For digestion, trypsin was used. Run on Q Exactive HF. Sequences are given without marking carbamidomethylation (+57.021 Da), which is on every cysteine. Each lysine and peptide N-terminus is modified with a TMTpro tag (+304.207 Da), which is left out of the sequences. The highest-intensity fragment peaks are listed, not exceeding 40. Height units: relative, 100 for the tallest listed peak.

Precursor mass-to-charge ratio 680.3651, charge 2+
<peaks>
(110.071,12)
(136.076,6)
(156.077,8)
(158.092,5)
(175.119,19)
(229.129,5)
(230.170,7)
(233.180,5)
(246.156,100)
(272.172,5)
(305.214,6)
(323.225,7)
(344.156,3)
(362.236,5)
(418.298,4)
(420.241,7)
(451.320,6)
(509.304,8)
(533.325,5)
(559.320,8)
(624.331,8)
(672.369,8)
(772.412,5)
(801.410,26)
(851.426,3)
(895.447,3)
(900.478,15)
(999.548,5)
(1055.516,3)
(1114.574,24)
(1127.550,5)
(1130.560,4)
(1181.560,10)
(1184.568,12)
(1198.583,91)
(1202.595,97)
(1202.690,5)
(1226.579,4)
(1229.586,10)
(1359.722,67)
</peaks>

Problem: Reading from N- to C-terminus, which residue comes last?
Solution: Arginine, R.

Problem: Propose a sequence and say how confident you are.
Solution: GFYEVVDAR
Confidence in the match: 99%
Other possibilities: none

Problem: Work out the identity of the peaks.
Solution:
136.08 Y immonium
158.09 y1-17
175.12 y1
229.13 y2-17
246.16 y2
305.21 whole tag
344.16 y3-17
362.24 b1
509.30 b2
559.32 y5
672.37 b3
801.41 b4
851.43 y7
900.48 b5
999.55 b6
1114.57 b7
1359.72 parent

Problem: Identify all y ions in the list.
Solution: y1, y2, y5 and y7.